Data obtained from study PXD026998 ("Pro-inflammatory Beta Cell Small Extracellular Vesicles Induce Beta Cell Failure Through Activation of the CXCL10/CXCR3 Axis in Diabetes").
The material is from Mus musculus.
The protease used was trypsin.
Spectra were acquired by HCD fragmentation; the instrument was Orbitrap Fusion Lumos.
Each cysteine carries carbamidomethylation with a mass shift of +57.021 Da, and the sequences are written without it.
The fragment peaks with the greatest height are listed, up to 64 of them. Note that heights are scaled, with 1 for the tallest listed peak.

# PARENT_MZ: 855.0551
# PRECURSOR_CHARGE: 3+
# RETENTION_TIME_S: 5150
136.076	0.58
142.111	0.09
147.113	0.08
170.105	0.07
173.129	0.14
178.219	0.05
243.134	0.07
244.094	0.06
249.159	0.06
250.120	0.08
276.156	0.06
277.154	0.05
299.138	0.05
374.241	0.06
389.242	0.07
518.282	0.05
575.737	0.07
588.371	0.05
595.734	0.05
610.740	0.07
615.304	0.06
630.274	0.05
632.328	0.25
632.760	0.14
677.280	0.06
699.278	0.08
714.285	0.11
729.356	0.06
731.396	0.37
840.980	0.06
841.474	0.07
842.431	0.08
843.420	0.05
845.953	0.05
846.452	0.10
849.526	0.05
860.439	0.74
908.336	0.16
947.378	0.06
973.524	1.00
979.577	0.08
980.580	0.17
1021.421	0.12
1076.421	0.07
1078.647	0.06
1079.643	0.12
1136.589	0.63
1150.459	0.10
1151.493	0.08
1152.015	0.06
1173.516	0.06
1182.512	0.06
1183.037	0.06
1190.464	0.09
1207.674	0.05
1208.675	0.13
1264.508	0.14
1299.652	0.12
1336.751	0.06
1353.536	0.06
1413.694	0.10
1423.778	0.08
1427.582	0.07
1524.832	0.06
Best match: SIPTVNENLENYYLEVNELEK with an iron(III) ion in place of three protons (+52.911 Da); the site is not settled
ID confidence: 90%
Neutral mass: 2562.143 Da
Fragment annotation: 147.11 -> y1 | 276.16 -> y2 | 389.24 -> y3 | 518.28 -> y4 | 632.33 -> y5 | 731.40 -> y6 | 860.44 -> y7 | 973.52 -> y8 | 1136.59 -> y9 | 1299.65 -> y10 | 1413.69 -> y11 | 908.34 -> b8 | 1021.42 -> b9 | 1150.46 -> b10 | 1264.51 -> b11 | 1427.58 -> b12 | 615.30 -> y5-NH3 | 842.43 -> y7-H2O | 843.42 -> y7-NH3 | 1173.52 -> y19-NH3^2 | 173.13 -> a2 | 243.13 -> internal-LE | 244.09 -> internal-EN | 249.16 -> internal-YL-CO | 277.15 -> internal-YL | 136.08 -> Imm-Y